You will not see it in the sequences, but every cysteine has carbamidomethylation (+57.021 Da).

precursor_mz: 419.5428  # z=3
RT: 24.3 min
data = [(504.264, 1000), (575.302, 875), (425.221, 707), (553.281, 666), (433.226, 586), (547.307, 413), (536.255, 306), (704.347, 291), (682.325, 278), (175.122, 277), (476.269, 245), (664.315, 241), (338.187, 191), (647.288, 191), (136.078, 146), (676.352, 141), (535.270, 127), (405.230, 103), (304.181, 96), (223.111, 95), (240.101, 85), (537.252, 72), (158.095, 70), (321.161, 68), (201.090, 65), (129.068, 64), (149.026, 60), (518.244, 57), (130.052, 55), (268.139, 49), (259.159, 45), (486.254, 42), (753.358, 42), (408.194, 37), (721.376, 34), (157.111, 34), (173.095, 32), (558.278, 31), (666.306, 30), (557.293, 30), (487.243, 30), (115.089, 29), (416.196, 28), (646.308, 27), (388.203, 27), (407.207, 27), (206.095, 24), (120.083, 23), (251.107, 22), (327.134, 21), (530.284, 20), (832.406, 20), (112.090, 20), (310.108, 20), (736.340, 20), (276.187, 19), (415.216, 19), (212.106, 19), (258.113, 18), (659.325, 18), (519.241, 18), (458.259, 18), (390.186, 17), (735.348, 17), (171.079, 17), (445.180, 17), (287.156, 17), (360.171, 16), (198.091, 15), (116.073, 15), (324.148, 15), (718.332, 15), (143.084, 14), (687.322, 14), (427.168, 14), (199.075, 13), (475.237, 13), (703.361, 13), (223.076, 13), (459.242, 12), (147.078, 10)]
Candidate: RFEAAEQSYR
ID confidence: 0.99
Could also be: none close
Modified residues: none | Molecular formula: C54H81N17O18 | Error: +9.6 ppm | Cleavages seen: 8 of 9 | Source protein: Protein O-mannosyl-transferase TMTC4 (TMTC4, Q5T4D3) | Species: Homo sapiens | Order not fixed by the main ion series: R1-F2
Annotation:
175.122 y1
338.187 y2
425.221 y3
553.281 y4
682.325 y5
753.358 y6
304.181 b2
433.226 b3
504.264 b4
575.302 b5
704.347 b6
832.406 b7
157.111 y1-H2O
158.095 y1-NH3
321.161 y2-NH3
407.207 y3-H2O
408.194 y3-NH3
535.270 y4-H2O
536.255 y4-NH3
268.139 y4-H2O^2
664.315 y5-H2O
735.348 y6-H2O
736.340 y6-NH3
287.156 b2-NH3
415.216 b3-H2O
416.196 b3-NH3
486.254 b4-H2O
557.293 b5-H2O
558.278 b5-NH3
687.322 b6-NH3
276.187 a2
405.230 a3
476.269 a4
547.307 a5
676.352 a6
115.089 internal AA-CO
143.084 internal AA
173.095 internal EA-CO
201.090 internal EA
223.111 internal SY-CO
240.101 internal EQ-H2O
251.107 internal SY
258.113 internal EQ
112.090 immonium R-NH3
120.083 immonium F
136.078 immonium Y

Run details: Source species: Homo sapiens. Digestion enzyme: trypsin. Ion dissociation was performed by HCD.